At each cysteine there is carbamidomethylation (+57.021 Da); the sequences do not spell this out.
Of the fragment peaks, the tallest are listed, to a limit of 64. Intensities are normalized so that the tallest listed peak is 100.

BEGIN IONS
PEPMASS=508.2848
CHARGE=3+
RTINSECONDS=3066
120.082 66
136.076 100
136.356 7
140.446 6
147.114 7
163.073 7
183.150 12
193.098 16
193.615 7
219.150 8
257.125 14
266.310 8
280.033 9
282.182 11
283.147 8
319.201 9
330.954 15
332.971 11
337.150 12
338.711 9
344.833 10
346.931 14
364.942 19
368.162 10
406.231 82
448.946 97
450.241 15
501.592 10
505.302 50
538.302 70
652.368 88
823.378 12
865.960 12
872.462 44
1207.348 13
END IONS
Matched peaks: 120.082: imm F; 136.076: imm Y; 147.114: y1; 257.125: b2; 282.182: PLA internal; 319.201: y3; 337.150: b3-NH3; 368.162: GYF internal; 406.231: y4; 450.241: b4-NH3; 505.302: y5; 538.302: b5; 652.368: y6; 872.462: y8
Hits:
1. QQPLALGYFVSTAK, 99%
Chemical formula: C71H111N17O20
Theoretical neutral mass: 1521.8191 Da
Bonds covered: 8 of 13
Stretches of unproven order: P3-A5, G7-Y8, T12-A13

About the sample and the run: The biological source of the sample is Homo sapiens. How were the ions fragmented? By HCD.